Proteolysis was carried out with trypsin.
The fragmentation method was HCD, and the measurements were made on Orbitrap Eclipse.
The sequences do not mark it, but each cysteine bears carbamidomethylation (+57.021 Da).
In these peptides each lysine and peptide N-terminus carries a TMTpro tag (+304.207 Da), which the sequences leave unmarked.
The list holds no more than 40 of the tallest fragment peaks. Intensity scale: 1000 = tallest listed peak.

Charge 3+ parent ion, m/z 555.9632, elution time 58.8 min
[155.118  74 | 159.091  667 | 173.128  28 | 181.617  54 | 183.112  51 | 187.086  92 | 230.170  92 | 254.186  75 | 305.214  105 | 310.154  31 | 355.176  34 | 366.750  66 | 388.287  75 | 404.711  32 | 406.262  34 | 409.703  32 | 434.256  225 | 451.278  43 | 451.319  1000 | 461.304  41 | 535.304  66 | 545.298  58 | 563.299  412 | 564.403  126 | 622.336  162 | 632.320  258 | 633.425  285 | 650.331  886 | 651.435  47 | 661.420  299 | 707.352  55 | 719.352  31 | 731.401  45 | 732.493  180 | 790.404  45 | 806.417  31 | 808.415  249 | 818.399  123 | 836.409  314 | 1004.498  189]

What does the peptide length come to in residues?
Its length is 8 residues.

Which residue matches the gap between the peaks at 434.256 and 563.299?
Observed difference: 129.043. Matching residue: glutamate (E). Residue mass: 129.043.

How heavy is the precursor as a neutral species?
1664.868 Da, found by subtracting 1.00728 from the m/z and multiplying the difference by 3.

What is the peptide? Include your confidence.
EESWVS(+79.97)IK
Confidence in the match: almost certain

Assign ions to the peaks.
451.319 (y1+), 650.331 (b3+), 159.091 (imm W), 563.299 (b2+), 836.409 (b4+), 633.425 (y3-H3PO4+), 632.320 (b3-H2O+), 808.415 (a4+), 434.256 (b1+), 1004.498 (b6-H3PO4+), 732.493 (y4-H3PO4+), 622.336 (a3+), 564.403 (y2+), 818.399 (b4-H2O+), 305.214 (cleaved tag), 535.304 (a2+), 366.750 (y4-H3PO4++), 731.401 (y3+), 406.262 (a1+)

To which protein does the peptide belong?
A-kinase anchor protein 12 (AKAP12, Q02952), residues 801 to 808.